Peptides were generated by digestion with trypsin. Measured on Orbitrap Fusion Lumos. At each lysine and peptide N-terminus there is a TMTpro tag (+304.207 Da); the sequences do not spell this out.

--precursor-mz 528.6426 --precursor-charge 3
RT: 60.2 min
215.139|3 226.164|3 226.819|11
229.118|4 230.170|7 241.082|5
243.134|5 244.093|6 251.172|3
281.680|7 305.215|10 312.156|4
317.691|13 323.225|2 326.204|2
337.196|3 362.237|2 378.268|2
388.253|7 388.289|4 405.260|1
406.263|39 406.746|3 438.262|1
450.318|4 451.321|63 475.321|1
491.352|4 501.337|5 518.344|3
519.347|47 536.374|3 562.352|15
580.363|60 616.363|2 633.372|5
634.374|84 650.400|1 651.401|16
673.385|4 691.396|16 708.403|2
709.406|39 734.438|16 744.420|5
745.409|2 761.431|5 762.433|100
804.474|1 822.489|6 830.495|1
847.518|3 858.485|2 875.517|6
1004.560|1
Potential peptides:
  TLDQLEEK (prob. 0.99)
Mods: only the fixed ones; Molecular formula: C57[13C]14H120N12[15N]4O23; Explained intensity: 83%; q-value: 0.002
Peak labels:
ion	m/z
internal LE-CO	215.14
y1++	226.16
internal LD	229.12
internal LE	243.13
internal DQ	244.09
y2-H2O++	281.68
tag ion	305.22
a1	378.27
b1	406.26
y1	451.32
a2	491.35
b2-H2O	501.34
b2	519.35
y2-H2O	562.35
y2	580.36
b3-H2O	616.36
b3	634.37
y3-H2O	691.40
y3	709.41
a4	734.44
b4-H2O	744.42
b4-NH3	745.41
b4	762.43
y4-H2O	804.47
y4	822.49
a5	847.52
b5-NH3	858.49
b5	875.52
b6	1004.56